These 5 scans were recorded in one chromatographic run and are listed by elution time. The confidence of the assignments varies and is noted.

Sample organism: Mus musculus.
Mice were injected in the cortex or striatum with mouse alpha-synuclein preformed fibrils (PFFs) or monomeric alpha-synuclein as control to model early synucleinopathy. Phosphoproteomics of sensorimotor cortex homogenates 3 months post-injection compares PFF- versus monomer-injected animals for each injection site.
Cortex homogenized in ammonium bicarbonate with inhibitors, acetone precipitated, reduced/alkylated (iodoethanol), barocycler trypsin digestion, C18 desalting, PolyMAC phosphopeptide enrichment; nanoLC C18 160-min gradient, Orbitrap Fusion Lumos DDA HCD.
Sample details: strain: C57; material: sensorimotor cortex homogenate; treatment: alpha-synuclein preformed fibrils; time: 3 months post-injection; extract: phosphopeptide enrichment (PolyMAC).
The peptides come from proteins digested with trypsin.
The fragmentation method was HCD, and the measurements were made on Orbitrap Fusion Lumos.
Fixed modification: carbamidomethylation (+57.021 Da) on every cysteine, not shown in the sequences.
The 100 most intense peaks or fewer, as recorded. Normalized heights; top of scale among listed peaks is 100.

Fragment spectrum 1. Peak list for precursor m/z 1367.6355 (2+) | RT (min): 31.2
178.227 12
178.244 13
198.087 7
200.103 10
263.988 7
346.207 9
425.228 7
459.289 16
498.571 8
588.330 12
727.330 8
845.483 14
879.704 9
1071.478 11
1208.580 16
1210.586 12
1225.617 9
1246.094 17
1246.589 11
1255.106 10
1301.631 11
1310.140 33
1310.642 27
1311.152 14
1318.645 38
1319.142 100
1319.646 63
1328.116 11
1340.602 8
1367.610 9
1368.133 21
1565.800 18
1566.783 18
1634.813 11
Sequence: GS(ph)AQESLDTISPKN(deam)QHDEKELQAK
Conf.: fair
Not ruled out: -
Annotated peaks:
m/z 346.21: y3
m/z 459.29: y4
m/z 588.33: y5
m/z 845.48: y7
m/z 1225.62: y10
m/z 1565.80: y13
m/z 1208.58: y10-NH3
m/z 1634.81: y14-H2O
m/z 198.09: b3-H3PO4
m/z 1071.48: b11-H3PO4
m/z 1318.65: precursor-H3PO4^2
m/z 1319.14: precursor-H3PO4^2+i
m/z 1319.65: precursor-H3PO4^2+2i

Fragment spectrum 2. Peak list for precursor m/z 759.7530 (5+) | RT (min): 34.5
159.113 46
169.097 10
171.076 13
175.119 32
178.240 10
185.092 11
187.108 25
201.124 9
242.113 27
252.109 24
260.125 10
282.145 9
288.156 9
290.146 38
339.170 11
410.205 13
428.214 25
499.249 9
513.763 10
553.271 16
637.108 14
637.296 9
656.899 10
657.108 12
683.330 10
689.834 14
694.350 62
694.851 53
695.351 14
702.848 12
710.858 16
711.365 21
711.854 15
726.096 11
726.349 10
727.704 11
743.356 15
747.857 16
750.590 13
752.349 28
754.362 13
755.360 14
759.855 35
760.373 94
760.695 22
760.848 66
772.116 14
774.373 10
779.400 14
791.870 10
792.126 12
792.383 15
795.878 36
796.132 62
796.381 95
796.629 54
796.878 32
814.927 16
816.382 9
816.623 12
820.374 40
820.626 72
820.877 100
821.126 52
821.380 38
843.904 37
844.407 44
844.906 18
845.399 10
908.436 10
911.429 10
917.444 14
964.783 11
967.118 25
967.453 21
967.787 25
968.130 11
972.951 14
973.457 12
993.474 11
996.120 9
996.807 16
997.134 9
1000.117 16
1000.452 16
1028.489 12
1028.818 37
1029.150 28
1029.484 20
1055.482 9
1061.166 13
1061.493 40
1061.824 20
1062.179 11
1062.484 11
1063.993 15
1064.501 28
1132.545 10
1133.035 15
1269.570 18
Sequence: SVTSAAPPSPAT(ph)THQHSLEEPSN(deam)GIRESAPSGKDDR
Conf.: good
Not ruled out: -
Annotated peaks:
m/z 175.12: y1
m/z 290.15: y2
m/z 339.17: y6^2
m/z 774.37: y7
m/z 1061.49: y10
m/z 694.35: y13^2
m/z 843.90: y16^2
m/z 908.44: y17^2
m/z 972.95: y18^2
m/z 187.11: b2
m/z 288.16: b3
m/z 711.37: b8
m/z 743.36: y14-NH3^2
m/z 1063.99: y20-H2O^2
m/z 1064.50: y20-NH3^2
m/z 1132.55: y21-H2O^2
m/z 1133.04: y21-NH3^2
m/z 169.10: b2-H2O
m/z 428.21: b5-H2O
m/z 499.25: b6-H2O
m/z 159.11: a2
m/z 242.11: internal PSG
m/z 260.13: internal TSA
m/z 282.15: internal PPS
m/z 694.85: y13^2+i
m/z 695.35: y13^2+2i
m/z 844.41: y16^2+i
m/z 844.91: y16^2+2i
m/z 973.46: y18^2+i

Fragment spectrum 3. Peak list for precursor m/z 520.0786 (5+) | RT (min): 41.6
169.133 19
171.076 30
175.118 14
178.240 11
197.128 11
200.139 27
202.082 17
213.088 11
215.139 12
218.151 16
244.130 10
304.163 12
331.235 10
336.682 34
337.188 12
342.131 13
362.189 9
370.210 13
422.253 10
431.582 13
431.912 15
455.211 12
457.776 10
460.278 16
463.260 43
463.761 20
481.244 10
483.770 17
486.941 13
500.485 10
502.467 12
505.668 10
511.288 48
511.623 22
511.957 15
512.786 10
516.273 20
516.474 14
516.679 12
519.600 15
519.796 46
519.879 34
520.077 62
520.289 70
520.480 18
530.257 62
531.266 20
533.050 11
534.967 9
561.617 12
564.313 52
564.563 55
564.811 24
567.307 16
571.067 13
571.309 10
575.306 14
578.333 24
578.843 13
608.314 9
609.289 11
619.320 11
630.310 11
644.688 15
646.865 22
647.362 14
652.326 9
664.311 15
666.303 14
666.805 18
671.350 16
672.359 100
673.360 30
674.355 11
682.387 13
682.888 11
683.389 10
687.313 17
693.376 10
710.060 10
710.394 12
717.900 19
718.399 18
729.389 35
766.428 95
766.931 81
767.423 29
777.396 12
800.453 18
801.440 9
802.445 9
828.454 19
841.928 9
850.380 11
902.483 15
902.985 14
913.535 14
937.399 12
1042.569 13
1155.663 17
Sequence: AKTS(ph)PVKSNAPAAHLEIKPDELAK via the M+1 peak
Conf.: fair
Not ruled out: AKT(ph)SPVKSNAPAAHLEIKPDELAK via the M+1 peak - speculative
The fragments leave the site open.
Annotated peaks (best match):
m/z 218.15: y2
m/z 331.24: y3
m/z 460.28: y4
m/z 575.31: y5
m/z 672.36: y6
m/z 336.68: y6^2
m/z 800.45: y7
m/z 913.54: y8
m/z 1042.57: y9
m/z 1155.66: y10
m/z 578.33: y10^2
m/z 646.87: y11^2
m/z 431.58: y11^3
m/z 682.39: y12^2
m/z 717.90: y13^2
m/z 766.43: y14^2
m/z 511.29: y14^3
m/z 534.97: y15^3
m/z 902.48: y17^2
m/z 644.69: y18^3
m/z 710.06: y20^3
m/z 505.67: y23^5
m/z 200.14: b2
m/z 664.31: b6
m/z 652.33: b13^2
m/z 777.40: b15^2
m/z 841.93: b16^2
m/z 561.62: b16^3
m/z 674.36: b19^3
m/z 512.79: y9-H2O^2
m/z 370.21: b4-H3PO4
m/z 483.77: b10-H3PO4^2
m/z 516.27: precursor-H2O^5
m/z 516.47: precursor-NH3^5
m/z 519.88: precursor^5
m/z 169.13: internal PV-CO
m/z 197.13: internal PV
m/z 202.08: internal SN
m/z 213.09: internal PD
m/z 342.13: internal PDE
m/z 455.21: internal PDEL
m/z 619.32: internal PAAHLE
m/z 431.91: y11^3+i
m/z 511.62: y14^3+i
m/z 511.96: y14^3+2i
m/z 516.68: precursor-NH3^5+i
m/z 520.08: precursor^5+i
m/z 647.36: y11^2+i
m/z 673.36: y6+i
m/z 682.89: y12^2+i
m/z 683.39: y12^2+2i
m/z 710.39: y20^3+i
m/z 718.40: y13^2+i
m/z 766.93: y14^2+i
m/z 902.99: y17^2+i

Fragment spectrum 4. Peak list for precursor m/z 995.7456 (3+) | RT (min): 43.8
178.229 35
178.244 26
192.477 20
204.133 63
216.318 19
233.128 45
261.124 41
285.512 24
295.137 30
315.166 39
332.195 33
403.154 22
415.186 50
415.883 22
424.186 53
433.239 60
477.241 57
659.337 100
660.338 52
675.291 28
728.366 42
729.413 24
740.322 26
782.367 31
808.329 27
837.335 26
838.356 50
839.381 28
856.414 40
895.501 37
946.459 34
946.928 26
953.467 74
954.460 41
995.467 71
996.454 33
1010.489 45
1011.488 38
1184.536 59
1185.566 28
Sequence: LGEDPYYTENGGGQGYSSGPGAS(ph)PETQGK via the M+2 peak
Conf.: good
Not ruled out: -
Annotated peaks:
m/z 204.13: y2
m/z 332.20: y3
m/z 433.24: y4
m/z 659.34: y6
m/z 415.19: b4
m/z 675.29: b6
m/z 838.36: b7
m/z 315.17: y3-NH3
m/z 728.37: y7-H3PO4
m/z 808.33: y7-H2O
m/z 856.41: y9-H3PO4
m/z 953.47: y10-H3PO4
m/z 477.24: y10-H3PO4^2
m/z 1010.49: y11-H3PO4
m/z 1184.54: y13-H3PO4
m/z 233.13: internal PY-CO
m/z 261.12: internal PY
m/z 424.19: internal PYY
m/z 660.34: y6+i
m/z 1011.49: y11-H3PO4+i

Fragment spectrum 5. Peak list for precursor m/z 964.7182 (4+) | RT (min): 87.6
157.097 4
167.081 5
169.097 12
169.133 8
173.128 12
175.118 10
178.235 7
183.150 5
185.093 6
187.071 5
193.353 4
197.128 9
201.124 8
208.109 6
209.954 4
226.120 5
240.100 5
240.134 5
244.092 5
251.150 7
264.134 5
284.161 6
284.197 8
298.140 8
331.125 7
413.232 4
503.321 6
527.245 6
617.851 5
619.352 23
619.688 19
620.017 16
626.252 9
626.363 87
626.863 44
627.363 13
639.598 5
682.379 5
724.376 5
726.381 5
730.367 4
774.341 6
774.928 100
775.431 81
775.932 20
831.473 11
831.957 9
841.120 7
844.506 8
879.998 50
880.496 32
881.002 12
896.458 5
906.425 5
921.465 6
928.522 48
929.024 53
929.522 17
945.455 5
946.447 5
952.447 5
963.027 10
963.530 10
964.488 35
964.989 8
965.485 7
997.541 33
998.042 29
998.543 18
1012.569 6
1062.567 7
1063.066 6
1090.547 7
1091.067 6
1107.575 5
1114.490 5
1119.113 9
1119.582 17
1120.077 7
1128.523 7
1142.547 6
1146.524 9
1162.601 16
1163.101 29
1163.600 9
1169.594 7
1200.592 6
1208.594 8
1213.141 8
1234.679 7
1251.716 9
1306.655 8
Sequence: GLLSQNGSFGPSPVSGGECS(ph)PPLPAEPPGRPLSATLSR via the M+2 peak
Conf.: tentative
Not ruled out: GLLSQN(deam)GSFGPSPVS(ph)GGECSPPLPAEPPGRPLSATLSR via the M+1 peak - speculative; GLLSQNGSFGPS(ph)PVSGGECSPPLPAEPPGRPLSATLSR via the M+2 peak - speculative
Annotated peaks (best match):
m/z 175.12: y1
m/z 1251.72: y12
m/z 626.36: y12^2
m/z 774.93: y15^2
m/z 831.47: y16^2
m/z 880.00: y17^2
m/z 928.52: y18^2
m/z 619.35: y18^3
m/z 284.20: b3
m/z 617.85: y12-NH3^2
m/z 963.03: y19-H3PO4^2
m/z 1107.58: y21-H3PO4^2
m/z 1128.52: b12-NH3
m/z 157.10: internal PS-CO
m/z 167.08: internal PS-H2O
m/z 169.10: internal PA
m/z 169.13: internal PV-CO
m/z 173.13: internal LS-CO
m/z 185.09: internal PS
m/z 187.07: internal GE
m/z 197.13: internal PV
m/z 201.12: internal LS
m/z 244.09: internal GGE
m/z 284.16: internal SPV
m/z 298.14: internal PAE
m/z 331.13: internal SGGE
m/z 527.25: internal PVSGGE
m/z 619.69: y18^3+i
m/z 620.02: y18^3+2i
m/z 626.86: y12^2+i
m/z 627.36: y12^2+2i
m/z 775.43: y15^2+i
m/z 775.93: y15^2+2i
m/z 880.50: y17^2+i
m/z 881.00: y17^2+2i
m/z 929.02: y18^2+i
m/z 929.52: y18^2+2i
m/z 963.53: y19-H3PO4^2+i